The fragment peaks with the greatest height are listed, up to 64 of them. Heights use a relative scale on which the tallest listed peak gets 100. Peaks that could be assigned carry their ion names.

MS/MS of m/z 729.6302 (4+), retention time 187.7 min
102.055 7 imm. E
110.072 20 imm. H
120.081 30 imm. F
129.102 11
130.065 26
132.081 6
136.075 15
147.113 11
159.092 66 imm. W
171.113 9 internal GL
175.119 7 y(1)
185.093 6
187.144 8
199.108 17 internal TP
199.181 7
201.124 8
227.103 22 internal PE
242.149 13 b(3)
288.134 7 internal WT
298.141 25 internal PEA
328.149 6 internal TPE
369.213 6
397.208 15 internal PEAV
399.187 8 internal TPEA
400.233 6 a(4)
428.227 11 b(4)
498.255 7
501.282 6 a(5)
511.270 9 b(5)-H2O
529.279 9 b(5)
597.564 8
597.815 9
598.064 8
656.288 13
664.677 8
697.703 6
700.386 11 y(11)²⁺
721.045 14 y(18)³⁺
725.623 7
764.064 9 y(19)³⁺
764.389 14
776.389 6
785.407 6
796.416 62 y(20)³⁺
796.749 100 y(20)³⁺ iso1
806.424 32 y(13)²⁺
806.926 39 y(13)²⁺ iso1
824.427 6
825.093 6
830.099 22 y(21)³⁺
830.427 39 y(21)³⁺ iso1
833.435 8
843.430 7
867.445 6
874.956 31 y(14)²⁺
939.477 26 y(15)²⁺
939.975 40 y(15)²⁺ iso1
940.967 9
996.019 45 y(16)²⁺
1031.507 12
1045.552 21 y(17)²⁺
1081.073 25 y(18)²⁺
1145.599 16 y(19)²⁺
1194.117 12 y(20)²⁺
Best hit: AGLWTPEAVIEHPDAVRQLHMEFLR
Probability: 99%
PTMs: none
Calculated mass: 2914.4912 Da
Mass error: +0.2 ppm
Backbone bonds with an ion: 12 of 24
Source protein: S-methylmethionine--homocysteine S-methyltransferase BHMT2 (BHMT2, Q9H2M3)
Organism: Homo sapiens
Measured neutral mass: 2914.492 Da
Residues whose order the peaks leave open: A1-L3, P13-D14, A15-L24

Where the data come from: The origin of the sample is Homo sapiens. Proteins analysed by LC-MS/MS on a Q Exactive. Conditions of this sample: method: Q Exactive, LC-MS/MS. The digest was prepared with trypsin. Method used for fragmentation: HCD.